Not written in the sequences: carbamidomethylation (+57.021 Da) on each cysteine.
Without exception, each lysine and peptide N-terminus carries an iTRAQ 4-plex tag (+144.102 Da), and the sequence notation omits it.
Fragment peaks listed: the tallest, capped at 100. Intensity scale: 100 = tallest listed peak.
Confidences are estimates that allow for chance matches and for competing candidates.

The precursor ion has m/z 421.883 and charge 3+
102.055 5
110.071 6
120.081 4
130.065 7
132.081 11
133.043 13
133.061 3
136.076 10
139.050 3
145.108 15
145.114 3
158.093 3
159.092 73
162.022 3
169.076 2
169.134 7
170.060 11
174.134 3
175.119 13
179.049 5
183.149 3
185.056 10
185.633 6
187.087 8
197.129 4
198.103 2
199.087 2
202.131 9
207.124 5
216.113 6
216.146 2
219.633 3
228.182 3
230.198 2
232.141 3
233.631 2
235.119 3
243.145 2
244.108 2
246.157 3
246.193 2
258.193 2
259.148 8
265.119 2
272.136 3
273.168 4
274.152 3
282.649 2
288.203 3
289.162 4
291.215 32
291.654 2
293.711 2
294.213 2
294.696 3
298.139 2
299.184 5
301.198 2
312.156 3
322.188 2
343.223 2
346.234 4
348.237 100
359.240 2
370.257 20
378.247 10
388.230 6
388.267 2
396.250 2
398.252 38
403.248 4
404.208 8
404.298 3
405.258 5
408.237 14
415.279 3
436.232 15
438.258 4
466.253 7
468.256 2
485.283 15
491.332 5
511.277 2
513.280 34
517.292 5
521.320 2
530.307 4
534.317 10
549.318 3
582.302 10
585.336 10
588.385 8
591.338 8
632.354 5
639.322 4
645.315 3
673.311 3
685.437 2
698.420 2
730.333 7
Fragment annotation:
m/z 291.215: y1
m/z 348.237: y2
m/z 534.317: y3
m/z 591.338: y4
m/z 202.131: b1
m/z 299.184: b2
m/z 398.252: b3
m/z 513.280: b4
m/z 673.311: b5
m/z 730.333: b6
m/z 517.292: y3-NH3
m/z 259.148: y3-NH3²⁺
m/z 174.134: a1
m/z 370.257: a3
m/z 485.283: a4
m/z 645.315: a5
m/z 169.134: internal PV-CO
m/z 197.129: internal PV
m/z 216.113: internal GW-CO
m/z 244.108: internal GW
m/z 312.156: internal PVD
m/z 133.043: C(cam) immonium
m/z 159.092: W immonium
m/z 145.108: intact tag
ID: GPVDCGWGK, probability 99%
Elemental formula: C50[13C]6H86N14[15N]2O15S | Monoisotopic mass: 1262.6321 Da | Share of listed intensity explained: 56% | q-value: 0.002 | Observed mass: 1262.627 Da | Order not shown by the fragments: none

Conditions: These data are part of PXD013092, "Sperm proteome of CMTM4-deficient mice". Species sampled: Mus musculus. Sample details: material: sperm; itraq mix: Cmtm4 knockout and wild type. Protein digestion was performed with trypsin. Note that the instrument was Q Exactive.